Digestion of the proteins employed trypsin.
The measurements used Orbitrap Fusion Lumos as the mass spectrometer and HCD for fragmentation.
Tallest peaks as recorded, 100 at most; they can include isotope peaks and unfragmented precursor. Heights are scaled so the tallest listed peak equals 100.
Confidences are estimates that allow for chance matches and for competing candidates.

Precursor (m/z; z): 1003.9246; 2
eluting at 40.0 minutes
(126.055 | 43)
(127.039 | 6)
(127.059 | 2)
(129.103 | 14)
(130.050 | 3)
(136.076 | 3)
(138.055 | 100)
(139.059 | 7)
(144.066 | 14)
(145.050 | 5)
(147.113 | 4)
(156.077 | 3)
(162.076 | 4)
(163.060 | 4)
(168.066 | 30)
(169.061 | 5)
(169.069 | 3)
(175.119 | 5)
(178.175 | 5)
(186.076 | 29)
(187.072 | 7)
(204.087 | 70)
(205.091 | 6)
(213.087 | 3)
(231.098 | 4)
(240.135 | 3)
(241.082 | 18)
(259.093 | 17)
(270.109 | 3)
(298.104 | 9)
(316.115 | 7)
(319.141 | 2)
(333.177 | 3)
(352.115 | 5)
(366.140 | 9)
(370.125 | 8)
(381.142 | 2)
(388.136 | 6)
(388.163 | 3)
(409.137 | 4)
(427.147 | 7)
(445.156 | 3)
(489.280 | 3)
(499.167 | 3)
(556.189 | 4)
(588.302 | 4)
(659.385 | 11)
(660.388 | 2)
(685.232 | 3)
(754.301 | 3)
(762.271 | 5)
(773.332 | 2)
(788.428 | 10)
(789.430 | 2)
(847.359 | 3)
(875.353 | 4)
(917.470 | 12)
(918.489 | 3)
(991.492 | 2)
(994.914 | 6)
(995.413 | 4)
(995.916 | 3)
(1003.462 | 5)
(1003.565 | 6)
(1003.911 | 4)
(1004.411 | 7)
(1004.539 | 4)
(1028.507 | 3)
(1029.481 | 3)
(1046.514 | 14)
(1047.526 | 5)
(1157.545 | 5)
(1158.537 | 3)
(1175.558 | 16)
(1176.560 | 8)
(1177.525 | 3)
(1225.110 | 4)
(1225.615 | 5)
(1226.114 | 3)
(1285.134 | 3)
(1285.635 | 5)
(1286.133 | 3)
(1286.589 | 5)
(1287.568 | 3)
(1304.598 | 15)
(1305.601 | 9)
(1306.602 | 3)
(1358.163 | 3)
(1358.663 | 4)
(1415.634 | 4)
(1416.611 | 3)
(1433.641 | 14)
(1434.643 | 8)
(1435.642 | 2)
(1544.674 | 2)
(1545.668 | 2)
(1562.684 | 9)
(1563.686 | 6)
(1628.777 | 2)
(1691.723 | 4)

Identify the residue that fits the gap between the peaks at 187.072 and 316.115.
Gap: 129.043 | Match: glutamate (E) | Residue mass: 129.043

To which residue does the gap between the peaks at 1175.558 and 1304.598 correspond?
Observed 129.040, residue mass 129.043, matched to glutamate (E).

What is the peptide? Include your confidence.
#1 EGEEEEEEEEEGLRGEK (confident, 99%)

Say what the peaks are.
y(1)-H2O 129.10 | y(1) 147.11 | b(2)-H2O 169.06 | b(2) 187.07 | b(3)-H2O 298.10 | b(3) 316.12 | y(3) 333.18 | int. EEE-H2O 370.13 | int. EEE 388.14 | b(4)-H2O 427.15 | b(4) 445.16 | y(4) 489.28 | b(5)-H2O 556.19 | y(6) 659.39 | y(6) iso1 660.39 | b(6)-H2O 685.23 | y(13)-NH3^2 773.33 | y(7) 788.43 | y(7) iso1 789.43 | y(8) 917.47 | p-H2O^2 994.91 | p-H2O^2 iso1 995.41 | p-H2O^2 iso2 995.92 | y(9)-H2O 1028.51 | y(9)-NH3 1029.48 | y(9) 1046.51 | y(9) iso1 1047.53 | y(10)-H2O 1157.55 | y(10) 1175.56 | y(10) iso1 1176.56 | y(11)-H2O 1286.59 | y(11)-NH3 1287.57 | y(11) 1304.60 | y(11) iso1 1305.60 | y(11) iso2 1306.60 | y(12)-H2O 1415.63 | y(12)-NH3 1416.61 | y(12) 1433.64 | y(12) iso1 1434.64 | y(12) iso2 1435.64 | y(13)-H2O 1544.67 | y(13)-H2O iso1 1545.67 | y(13) 1562.68 | y(13) iso1 1563.69 | y(14) 1691.72

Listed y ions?
y1, y3, y4, y6, y7, y8, y9, y10, y11, y12, y13 and y14.

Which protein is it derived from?
Acidic leucine-rich nuclear phosphoprotein 32 family member E (Anp32e, P97822, Mus musculus), residues 230 to 246.